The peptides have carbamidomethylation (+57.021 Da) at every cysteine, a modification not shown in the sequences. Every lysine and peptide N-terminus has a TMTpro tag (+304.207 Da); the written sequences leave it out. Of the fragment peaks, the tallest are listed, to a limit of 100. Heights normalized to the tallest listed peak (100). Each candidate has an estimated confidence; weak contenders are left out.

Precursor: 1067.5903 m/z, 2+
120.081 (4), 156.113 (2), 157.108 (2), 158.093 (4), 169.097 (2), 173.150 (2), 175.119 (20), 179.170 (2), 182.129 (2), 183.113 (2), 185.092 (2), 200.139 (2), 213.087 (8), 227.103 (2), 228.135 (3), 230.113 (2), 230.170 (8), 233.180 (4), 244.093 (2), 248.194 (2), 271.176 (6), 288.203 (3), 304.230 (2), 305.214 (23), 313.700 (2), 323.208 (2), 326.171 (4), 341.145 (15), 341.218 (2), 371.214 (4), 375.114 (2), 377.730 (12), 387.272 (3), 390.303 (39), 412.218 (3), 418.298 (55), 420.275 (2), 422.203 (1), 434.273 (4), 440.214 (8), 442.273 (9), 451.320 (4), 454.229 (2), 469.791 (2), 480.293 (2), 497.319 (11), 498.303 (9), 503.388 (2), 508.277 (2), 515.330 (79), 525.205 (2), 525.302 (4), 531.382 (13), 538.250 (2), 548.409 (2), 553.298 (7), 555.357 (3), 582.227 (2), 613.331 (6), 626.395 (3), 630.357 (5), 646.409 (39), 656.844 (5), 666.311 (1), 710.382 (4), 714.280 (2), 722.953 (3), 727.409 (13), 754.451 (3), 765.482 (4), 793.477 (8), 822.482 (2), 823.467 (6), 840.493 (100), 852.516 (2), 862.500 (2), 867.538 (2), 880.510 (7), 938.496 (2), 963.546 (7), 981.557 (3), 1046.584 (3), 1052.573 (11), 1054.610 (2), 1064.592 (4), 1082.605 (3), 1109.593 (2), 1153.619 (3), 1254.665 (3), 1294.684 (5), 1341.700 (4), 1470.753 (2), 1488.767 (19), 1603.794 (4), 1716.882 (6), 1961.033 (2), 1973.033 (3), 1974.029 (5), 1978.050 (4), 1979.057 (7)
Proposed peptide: ILDFSTTPDLPDQVLR (almost certain)
Mods: only the fixed ones; Molecular formula: C90[13C]7H157N21[15N]2O30; Cleavages seen: 14 of 15; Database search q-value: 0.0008; From protein: Rap guanine nucleotide exchange factor 2 (Rapgef2, F1M386); Organism: Rattus norvegicus; Observed mass: 2133.166 Da
Marked peaks: 175.119 (y1), 288.203 (y2), 387.272 (y3), 515.330 (y4), 630.357 (y5), 727.409 (y6), 840.493 (y7), 1052.573 (y9), 1153.619 (y10), 1254.665 (y11), 1341.700 (y12), 1488.767 (y13), 1603.794 (y14), 1716.882 (y15), 418.298 (b1), 531.382 (b2), 646.409 (b3), 793.477 (b4), 880.510 (b5), 981.557 (b6), 1082.605 (b7), 1294.684 (b9), 157.108 (y1-H2O), 158.093 (y1-NH3), 271.176 (y2-NH3), 497.319 (y4-H2O), 498.303 (y4-NH3), 613.331 (y5-NH3), 710.382 (y6-NH3), 822.482 (y7-H2O), 823.467 (y7-NH3), 938.496 (y8-NH3), 1470.753 (y13-H2O), 862.500 (b5-H2O), 963.546 (b6-H2O), 1064.592 (b7-H2O), 390.303 (a1), 503.388 (a2), 765.482 (a4), 852.516 (a5), 1054.610 (a7), 185.092 (internal PD-CO), 200.139 (internal QV-CO), 213.087 (internal PD), 228.135 (internal QV), 244.093 (internal DQ), 326.171 (internal PDL), 341.145 (internal PDQ), 341.218 (internal QVL), 440.214 (internal PDQV), 454.229 (internal LPDQ), 538.250 (internal PDLPD), 553.298 (internal PDQVL), 666.311 (internal PDLPDQ), 120.081 (immonium F), 305.214 (intact tag)

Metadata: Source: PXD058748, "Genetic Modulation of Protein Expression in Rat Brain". Species sampled: Rattus norvegicus. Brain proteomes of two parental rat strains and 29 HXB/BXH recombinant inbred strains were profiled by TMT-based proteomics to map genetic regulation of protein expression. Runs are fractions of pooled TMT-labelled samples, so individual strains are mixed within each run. The sample: material: whole brain. enzyme=trypsin. Spectra were recorded on Orbitrap Fusion using HCD fragmentation.